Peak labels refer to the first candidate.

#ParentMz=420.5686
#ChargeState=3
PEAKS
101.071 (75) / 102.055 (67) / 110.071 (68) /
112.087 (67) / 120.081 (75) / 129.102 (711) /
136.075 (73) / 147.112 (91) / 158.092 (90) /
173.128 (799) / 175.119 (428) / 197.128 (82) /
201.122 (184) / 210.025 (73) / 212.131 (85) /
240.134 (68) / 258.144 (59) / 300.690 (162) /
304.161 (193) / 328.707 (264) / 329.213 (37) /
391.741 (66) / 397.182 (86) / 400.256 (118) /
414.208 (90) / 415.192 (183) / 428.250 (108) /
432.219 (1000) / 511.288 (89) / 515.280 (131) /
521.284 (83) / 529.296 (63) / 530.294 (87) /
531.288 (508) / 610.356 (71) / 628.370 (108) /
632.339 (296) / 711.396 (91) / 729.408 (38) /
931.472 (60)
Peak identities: 101.07 = imm(Q), 102.06 = imm(E), 112.09 = imm(R-NH3), 158.09 = y(1)-NH3, 173.13 = a(2), 175.12 = y(1), 201.12 = b(2), 258.14 = b(5)²⁺, 304.16 = y(2), 329.21 = b(3), 414.21 = y(3)-H2O, 415.19 = y(3)-NH3, 428.25 = int LKEG, 432.22 = y(3), 515.28 = b(5), 521.28 = y(9)-H2O²⁺, 530.29 = y(9)²⁺, 531.29 = y(4), 610.36 = b(6)-H2O, 628.37 = b(6), 632.34 = y(5), 711.40 = b(7)-H2O, 729.41 = b(7), 931.47 = y(8)
Candidates, best first:
1) SLKEGLTVQER, almost certain
Modified residues: none
Monoisotopic mass: 1258.6881 Da
Precursor mass error: -3.3 ppm
Explained intensity: 69%
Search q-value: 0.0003
Neutral mass: 1258.684 Da
Order not fixed by the main ion series: S1-L2, E4-G5

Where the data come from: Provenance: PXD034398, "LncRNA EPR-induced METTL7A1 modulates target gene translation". Sample origin: Mus musculus. The enzyme used for digestion was trypsin. Acquisition instrument: Q Exactive.